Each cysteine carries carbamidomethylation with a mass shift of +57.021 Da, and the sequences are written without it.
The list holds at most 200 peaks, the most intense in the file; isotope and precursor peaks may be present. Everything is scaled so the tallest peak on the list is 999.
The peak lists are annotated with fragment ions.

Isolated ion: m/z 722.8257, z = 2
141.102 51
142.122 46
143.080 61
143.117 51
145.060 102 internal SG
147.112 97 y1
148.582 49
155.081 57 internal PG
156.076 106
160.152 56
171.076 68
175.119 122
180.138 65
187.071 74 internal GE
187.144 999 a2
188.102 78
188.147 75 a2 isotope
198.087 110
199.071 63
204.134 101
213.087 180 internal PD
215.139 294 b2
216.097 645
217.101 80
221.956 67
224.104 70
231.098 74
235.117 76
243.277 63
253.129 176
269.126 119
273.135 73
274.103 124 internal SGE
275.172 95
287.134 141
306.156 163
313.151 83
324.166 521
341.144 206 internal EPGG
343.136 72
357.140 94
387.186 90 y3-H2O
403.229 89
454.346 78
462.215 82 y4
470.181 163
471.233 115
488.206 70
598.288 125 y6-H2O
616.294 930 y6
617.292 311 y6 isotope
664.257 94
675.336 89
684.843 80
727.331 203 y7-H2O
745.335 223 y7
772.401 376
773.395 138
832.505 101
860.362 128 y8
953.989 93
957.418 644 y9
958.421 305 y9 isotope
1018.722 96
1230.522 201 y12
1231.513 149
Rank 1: TLSGEPDEPGGEEK (prob. 99%)
PTMs: none
Elemental formula: C59H93N15O27
Error: +0.2 ppm
Backbone bonds with an ion: 7 of 13
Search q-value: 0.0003
From protein: RNA helicase (MMYC01_200512, A0A175WJM2)
Organism: Madurella mycetomatis
Neutral mass: 1443.637 Da

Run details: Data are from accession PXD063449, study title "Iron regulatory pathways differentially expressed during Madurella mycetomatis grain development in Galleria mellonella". Organism(s): Madurella mycetomatis. Recorded for this sample: strain: MM55; material: mycelia; treatment: iron limitation; time: 7 days; medium: iron-deplete yeast nitrogen base with glucose and glutamine, pH 6.5; extract: SDS lysate, FASP tryptic digest. Enzyme: trypsin. These are HCD spectra acquired on Q Exactive.